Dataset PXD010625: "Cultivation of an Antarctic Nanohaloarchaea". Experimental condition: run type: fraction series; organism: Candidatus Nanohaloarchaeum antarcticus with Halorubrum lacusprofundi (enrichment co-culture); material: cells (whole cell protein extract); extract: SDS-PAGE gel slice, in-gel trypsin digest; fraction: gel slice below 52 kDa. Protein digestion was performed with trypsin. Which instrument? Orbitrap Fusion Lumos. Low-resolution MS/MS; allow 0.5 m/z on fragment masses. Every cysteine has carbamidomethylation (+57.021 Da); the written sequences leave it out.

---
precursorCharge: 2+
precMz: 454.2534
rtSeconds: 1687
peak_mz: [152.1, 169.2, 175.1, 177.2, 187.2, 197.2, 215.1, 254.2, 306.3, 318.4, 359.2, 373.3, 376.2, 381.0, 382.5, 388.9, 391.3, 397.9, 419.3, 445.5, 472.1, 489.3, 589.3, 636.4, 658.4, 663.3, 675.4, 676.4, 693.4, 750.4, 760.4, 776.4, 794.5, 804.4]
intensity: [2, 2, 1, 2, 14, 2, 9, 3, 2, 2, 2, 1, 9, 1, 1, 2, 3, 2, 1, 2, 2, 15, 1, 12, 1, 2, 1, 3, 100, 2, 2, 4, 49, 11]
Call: LTGFINSR (99%)
PTMs: none
Bond coverage: 6 of 7
Observed mass: 906.492 Da
Order not fixed by the main ion series: N6-S7
Annotated peaks:
ion	m/z
y1	175.1
a2	187.2
b2	215.1
b3-18	254.2
y3-17	359.2
y3	376.2
a4	391.3
y7^2	397.9
b4	419.3
y4	489.3
y5	636.4
y6-17	676.4
y6	693.4
y7-18	776.4
y7	794.5